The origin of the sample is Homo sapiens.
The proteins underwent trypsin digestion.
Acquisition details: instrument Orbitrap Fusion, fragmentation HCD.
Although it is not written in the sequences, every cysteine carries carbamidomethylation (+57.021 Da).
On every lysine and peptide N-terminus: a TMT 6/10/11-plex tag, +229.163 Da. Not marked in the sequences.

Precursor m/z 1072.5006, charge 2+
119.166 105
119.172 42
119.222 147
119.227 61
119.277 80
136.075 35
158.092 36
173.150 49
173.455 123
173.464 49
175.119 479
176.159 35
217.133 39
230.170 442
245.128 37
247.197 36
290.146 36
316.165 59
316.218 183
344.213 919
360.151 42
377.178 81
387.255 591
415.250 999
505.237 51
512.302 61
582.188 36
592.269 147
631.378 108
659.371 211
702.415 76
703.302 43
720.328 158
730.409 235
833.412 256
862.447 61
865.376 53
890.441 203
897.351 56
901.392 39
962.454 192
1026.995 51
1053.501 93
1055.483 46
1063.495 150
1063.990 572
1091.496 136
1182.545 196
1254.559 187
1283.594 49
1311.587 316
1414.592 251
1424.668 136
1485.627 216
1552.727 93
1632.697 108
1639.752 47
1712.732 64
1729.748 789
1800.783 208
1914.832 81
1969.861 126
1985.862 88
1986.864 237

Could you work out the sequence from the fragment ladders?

The precursor is at m/z 1072.5006, its charge is 2+, and its neutral mass is 2142.987 Da.

The y series is read from the C-terminus and starts from water plus a proton (19.018):
y1 175.119: +156.101 = R
y2 290.146: +115.027 = D
y3 377.178: +87.032 = S
y4 505.237: +128.059 = Q
y5 592.269: +87.032 = S
y6 720.328: +128.059 = Q
y7 833.412: +113.084 = L/I
y8 962.454: +129.042 = E
y9 1091.496: +129.042 = E
y10 1254.559: +163.063 = Y
y11 1414.592: +160.033 = C(+57.02)
y12 1485.627: +71.035 = A
y13 1632.697: +147.070 = F
y14 1729.748: +97.051 = P
y15 1800.783: +71.035 = A
From the final y ion to the full peptide (MH+): 343.21 = N with the terminal +229.16

Start at 1.007 (a proton) and follow the b series from the N-terminus:
b1 344.213: +343.206 = N with the terminal +229.16
b2 415.250: +71.037 = A
b3 512.302: +97.052 = P
b4 659.371: +147.069 = F
b5 730.409: +71.038 = A
b6 890.441: +160.032 = C(+57.02)
b7 1053.501: +163.060 = Y
b8 1182.545: +129.044 = E
b9 1311.587: +129.042 = E
b10 1424.668: +113.081 = L/I
b11 1552.727: +128.059 = Q
b12 1639.752: +87.025 = S

The sequence assigned to this spectrum is NAPFACYEEIQSQSDR, and its computed mass is 2142.984 Da. These steps cannot tell L from I.

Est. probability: 99%
Peak labels: 136.08 (Imm-Y), 158.09 (y1-NH3), 175.12 (y1), 217.13 (int PF-CO), 230.17 (tag ion), 245.13 (int PF), 290.15 (y2), 316.17 (int APF), 316.22 (a1), 344.21 (b1), 360.15 (y3-NH3), 377.18 (y3), 387.26 (a2), 415.25 (b2), 505.24 (y4), 512.30 (b3), 582.19 (int CYEE), 592.27 (y5), 631.38 (a4), 659.37 (b4), 702.42 (a5), 703.30 (y6-NH3), 720.33 (y6), 730.41 (b5), 833.41 (y7), 862.45 (a6), 865.38 (y14 2+), 890.44 (b6), 962.45 (y8), 1053.50 (b7), 1063.50 (parent-H2O 2+), 1063.99 (parent-NH3 2+), 1091.50 (y9), 1182.55 (b8), 1254.56 (y10), 1283.59 (a9), 1311.59 (b9), 1414.59 (y11), 1424.67 (b10), 1485.63 (y12), 1552.73 (b11), 1632.70 (y13), 1639.75 (b12), 1712.73 (y14-NH3), 1729.75 (y14), 1800.78 (y15)